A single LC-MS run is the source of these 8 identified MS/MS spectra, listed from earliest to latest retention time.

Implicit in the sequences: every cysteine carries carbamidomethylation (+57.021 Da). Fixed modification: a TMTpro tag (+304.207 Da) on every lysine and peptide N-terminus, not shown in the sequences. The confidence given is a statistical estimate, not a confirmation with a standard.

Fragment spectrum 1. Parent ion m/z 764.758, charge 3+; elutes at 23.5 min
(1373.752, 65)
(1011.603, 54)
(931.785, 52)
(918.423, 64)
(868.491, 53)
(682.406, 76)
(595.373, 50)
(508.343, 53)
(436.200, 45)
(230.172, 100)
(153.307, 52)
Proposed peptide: KLNSDEEGESSGK
Confidence: probable
Chemical formula: C78[13C]21H165N19[15N]6O35 | Bonds covered: 3 of 12 | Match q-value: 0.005
Labelled peaks:
* 508.343 = y2
* 595.373 = y3
* 682.406 = y4

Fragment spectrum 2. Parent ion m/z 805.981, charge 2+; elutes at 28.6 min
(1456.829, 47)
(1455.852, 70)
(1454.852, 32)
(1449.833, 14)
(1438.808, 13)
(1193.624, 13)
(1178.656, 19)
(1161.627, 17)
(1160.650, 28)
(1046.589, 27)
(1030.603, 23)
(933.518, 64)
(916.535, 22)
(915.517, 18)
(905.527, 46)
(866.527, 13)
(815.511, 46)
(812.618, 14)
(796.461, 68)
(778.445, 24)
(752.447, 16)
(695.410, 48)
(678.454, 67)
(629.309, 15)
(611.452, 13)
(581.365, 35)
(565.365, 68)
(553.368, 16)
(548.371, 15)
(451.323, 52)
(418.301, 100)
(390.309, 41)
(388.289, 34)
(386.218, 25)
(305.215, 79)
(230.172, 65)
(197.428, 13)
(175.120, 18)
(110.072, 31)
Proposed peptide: LYNTHLNK
Confidence: confident
Chemical formula: C61[13C]14H121N15[15N]4O19 | Bonds covered: 7 of 7 | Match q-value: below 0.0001
Labelled peaks:
* 110.072 = imm(H)
* 305.215 = intact tag
* 390.309 = a1
* 418.301 = b1
* 451.323 = y1
* 553.368 = a2
* 565.365 = y2
* 581.365 = b2
* 678.454 = y3
* 695.410 = b3
* 778.445 = b4-H2O
* 796.461 = b4
* 815.511 = y4
* 905.527 = a5
* 933.518 = b5
* 1030.603 = y6
* 1160.650 = b7

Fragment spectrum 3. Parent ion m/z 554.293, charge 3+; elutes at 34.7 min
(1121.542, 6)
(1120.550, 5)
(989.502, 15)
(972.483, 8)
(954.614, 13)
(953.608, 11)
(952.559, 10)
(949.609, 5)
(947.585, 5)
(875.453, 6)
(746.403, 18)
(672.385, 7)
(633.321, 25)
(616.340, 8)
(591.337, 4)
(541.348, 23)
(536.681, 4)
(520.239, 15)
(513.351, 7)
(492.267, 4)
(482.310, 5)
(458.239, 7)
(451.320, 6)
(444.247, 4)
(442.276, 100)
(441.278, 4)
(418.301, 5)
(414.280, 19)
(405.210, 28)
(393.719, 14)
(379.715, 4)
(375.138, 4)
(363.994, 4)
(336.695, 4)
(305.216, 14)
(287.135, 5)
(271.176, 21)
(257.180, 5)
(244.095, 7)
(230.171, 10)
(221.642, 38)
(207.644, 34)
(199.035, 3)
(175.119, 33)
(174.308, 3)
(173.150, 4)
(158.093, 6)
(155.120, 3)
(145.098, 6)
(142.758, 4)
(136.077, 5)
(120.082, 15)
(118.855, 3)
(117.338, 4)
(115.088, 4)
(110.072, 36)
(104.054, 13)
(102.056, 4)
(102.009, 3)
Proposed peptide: HVMNELLDTER
Confidence: confident
Chemical formula: C64[13C]7H118N18[15N]2O23S | Bonds covered: 9 of 10 | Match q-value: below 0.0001
Labelled peaks:
* 102.056 = imm(E)
* 104.054 = imm(M)
* 110.072 = imm(H)
* 158.093 = y1-NH3
* 175.119 = y1
* 221.642 = b1²⁺
* 244.095 = int NE
* 271.176 = b2²⁺
* 287.135 = y2-NH3
* 305.216 = intact tag
* 336.695 = b3²⁺
* 375.138 = int MNE
* 393.719 = b4²⁺
* 405.210 = y3
* 414.280 = a1
* 442.276 = b1
* 458.239 = b5²⁺
* 513.351 = a2
* 520.239 = y4
* 541.348 = b2
* 633.321 = y5
* 672.385 = b3
* 746.403 = y6
* 875.453 = y7
* 989.502 = y8
* 1120.550 = y9

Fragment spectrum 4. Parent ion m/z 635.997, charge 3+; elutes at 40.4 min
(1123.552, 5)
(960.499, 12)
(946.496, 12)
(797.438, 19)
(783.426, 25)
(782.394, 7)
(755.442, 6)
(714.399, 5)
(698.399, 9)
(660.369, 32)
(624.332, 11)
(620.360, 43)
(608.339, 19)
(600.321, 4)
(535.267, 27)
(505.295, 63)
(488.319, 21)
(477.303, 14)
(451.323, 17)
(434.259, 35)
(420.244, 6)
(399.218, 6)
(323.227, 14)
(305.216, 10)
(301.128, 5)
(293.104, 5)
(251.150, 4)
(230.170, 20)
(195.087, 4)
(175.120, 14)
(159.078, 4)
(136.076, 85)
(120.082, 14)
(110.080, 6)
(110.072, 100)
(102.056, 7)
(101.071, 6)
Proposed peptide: LSDYYYHGDLLSR
Confidence: confident
Chemical formula: C81[13C]7H129N19[15N]2O26 | Bonds covered: 7 of 12 | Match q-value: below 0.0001
Labelled peaks:
* 110.072 = imm(H)
* 136.076 = imm(Y)
* 175.120 = y1
* 195.087 = int HG
* 301.128 = int YH
* 305.216 = intact tag
* 399.218 = y7²⁺
* 488.319 = y4
* 620.360 = b3
* 660.369 = y6
* 783.426 = b4
* 797.438 = y7
* 946.496 = b5
* 960.499 = y8
* 1123.552 = y9

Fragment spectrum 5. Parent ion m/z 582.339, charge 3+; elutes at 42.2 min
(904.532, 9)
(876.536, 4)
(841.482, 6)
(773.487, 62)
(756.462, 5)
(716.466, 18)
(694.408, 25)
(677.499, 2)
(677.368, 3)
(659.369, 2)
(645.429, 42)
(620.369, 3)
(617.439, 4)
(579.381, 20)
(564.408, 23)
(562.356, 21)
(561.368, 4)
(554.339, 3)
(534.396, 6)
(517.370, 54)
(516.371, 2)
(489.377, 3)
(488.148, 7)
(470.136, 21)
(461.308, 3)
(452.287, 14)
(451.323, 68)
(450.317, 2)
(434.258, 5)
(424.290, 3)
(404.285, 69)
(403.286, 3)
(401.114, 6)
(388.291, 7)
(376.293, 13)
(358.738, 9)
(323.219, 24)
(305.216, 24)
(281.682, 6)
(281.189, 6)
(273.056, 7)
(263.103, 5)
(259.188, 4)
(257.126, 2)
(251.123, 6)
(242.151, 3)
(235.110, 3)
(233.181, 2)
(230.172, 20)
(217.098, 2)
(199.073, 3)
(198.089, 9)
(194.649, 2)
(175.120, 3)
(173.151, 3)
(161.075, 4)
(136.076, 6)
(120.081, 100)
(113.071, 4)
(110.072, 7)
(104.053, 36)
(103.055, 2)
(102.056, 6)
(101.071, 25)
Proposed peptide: VIQAGMFDQK
Confidence: confident
Chemical formula: C66[13C]14H131N15[15N]4O21S | Bonds covered: 9 of 9 | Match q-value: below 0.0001
Labelled peaks:
* 101.071 = imm(Q)
* 104.053 = imm(M)
* 120.081 = imm(F)
* 235.110 = int FD-CO
* 242.151 = int IQ
* 257.126 = int QAG
* 263.103 = int FD
* 281.682 = y2-NH3²⁺
* 305.216 = intact tag
* 376.293 = a1
* 404.285 = b1
* 451.323 = y1
* 489.377 = a2
* 517.370 = b2
* 561.368 = y2-H2O
* 562.356 = y2-NH3
* 579.381 = y2
* 617.439 = a3
* 645.429 = b3
* 694.408 = y3
* 716.466 = b4
* 756.462 = b5-NH3
* 773.487 = b5
* 841.482 = y4
* 876.536 = a6
* 904.532 = b6

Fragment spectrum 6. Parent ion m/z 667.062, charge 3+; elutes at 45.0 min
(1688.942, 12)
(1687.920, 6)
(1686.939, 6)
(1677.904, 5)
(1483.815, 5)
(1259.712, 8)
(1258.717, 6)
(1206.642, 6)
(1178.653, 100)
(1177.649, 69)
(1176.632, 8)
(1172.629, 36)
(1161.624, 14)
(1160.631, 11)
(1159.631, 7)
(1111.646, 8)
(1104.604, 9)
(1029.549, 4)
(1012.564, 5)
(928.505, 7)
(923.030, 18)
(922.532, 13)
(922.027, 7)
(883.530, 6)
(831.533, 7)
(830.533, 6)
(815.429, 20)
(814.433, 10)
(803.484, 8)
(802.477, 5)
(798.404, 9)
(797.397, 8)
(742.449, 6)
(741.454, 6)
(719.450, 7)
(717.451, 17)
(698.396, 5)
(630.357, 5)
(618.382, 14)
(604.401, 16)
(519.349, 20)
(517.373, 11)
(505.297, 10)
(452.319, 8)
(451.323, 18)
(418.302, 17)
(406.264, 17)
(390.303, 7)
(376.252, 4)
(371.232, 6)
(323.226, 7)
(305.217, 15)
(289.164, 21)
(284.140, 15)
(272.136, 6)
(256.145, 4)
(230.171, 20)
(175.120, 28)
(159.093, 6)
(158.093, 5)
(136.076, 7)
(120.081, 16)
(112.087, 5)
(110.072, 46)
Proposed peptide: LVSHFVEEFKR
Confidence: confident
Chemical formula: C81[13C]14H149N19[15N]4O23 | Bonds covered: 8 of 10 | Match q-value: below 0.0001
Labelled peaks:
* 110.072 = imm(H)
* 112.087 = imm(R-NH3)
* 120.081 = imm(F)
* 158.093 = y1-NH3
* 175.120 = y1
* 305.217 = intact tag
* 371.232 = b4²⁺
* 390.303 = a1
* 418.302 = b1
* 517.373 = b2
* 604.401 = b3
* 698.396 = y8²⁺
* 741.454 = b4
* 883.530 = y4
* 1012.564 = y5
* 1111.646 = y6
* 1258.717 = y7
* 1259.712 = y7 13C

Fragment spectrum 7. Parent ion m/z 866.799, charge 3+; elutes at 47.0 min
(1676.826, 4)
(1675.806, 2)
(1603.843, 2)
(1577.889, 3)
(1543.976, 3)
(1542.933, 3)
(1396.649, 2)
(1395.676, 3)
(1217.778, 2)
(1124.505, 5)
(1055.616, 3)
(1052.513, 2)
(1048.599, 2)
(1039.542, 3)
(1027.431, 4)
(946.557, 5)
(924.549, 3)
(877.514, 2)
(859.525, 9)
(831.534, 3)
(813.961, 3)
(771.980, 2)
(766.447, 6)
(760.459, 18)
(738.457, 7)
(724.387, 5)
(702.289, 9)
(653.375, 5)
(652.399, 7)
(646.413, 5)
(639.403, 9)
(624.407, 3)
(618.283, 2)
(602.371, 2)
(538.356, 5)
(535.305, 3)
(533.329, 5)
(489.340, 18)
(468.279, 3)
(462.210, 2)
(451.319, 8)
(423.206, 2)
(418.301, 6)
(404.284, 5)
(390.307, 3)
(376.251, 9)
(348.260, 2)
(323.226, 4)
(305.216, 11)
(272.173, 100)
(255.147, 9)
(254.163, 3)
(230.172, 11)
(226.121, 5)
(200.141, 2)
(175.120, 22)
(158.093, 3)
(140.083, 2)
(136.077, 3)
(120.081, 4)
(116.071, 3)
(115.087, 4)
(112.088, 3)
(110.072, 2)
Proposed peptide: ALYPGALGRPPPMPPMNFDPR
Confidence: probable
Chemical formula: C113[13C]7H185N29[15N]2O29S2 | Bonds covered: 7 of 20 | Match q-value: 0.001
Labelled peaks:
* 112.088 = imm(R-NH3)
* 120.081 = imm(F)
* 136.077 = imm(Y)
* 158.093 = y1-NH3
* 175.120 = y1
* 226.121 = int PGA
* 254.163 = y2-H2O
* 255.147 = y2-NH3
* 272.173 = y2
* 305.216 = intact tag
* 348.260 = a1
* 376.251 = b1
* 423.206 = int PPPM
* 489.340 = b2
* 602.371 = b9²⁺
* 624.407 = a3
* 652.399 = b3
* 877.514 = b6
* 1395.676 = y12

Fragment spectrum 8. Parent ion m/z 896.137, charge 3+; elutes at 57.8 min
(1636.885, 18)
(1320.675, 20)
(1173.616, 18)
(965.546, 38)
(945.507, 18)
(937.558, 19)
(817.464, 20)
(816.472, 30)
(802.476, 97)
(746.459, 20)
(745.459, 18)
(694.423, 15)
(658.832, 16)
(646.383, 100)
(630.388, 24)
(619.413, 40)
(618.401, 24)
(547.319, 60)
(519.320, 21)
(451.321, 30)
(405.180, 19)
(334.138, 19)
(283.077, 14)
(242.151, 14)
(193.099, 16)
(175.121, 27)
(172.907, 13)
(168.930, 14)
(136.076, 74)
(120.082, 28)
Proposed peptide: GNAVVGYLQCFDLEGESGLVVR
Confidence: confident
Chemical formula: C112[13C]7H189N29[15N]2O37S | Bonds covered: 11 of 21 | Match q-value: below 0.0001
Labelled peaks:
* 120.082 = imm(F)
* 136.076 = imm(Y)
* 175.121 = y1
* 242.151 = int LQ
* 519.320 = a3
* 547.319 = b3
* 630.388 = y6
* 646.383 = b4
* 745.459 = b5
* 802.476 = b6
* 816.472 = y8
* 945.507 = y9
* 965.546 = b7
* 1173.616 = y11
* 1320.675 = y12

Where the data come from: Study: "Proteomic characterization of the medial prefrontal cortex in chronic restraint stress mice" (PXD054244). Sample organism: Mus musculus. Sample details: material: medial prefrontal cortex. Digestion of the proteins employed trypsin. MS instrument: Orbitrap Fusion Lumos.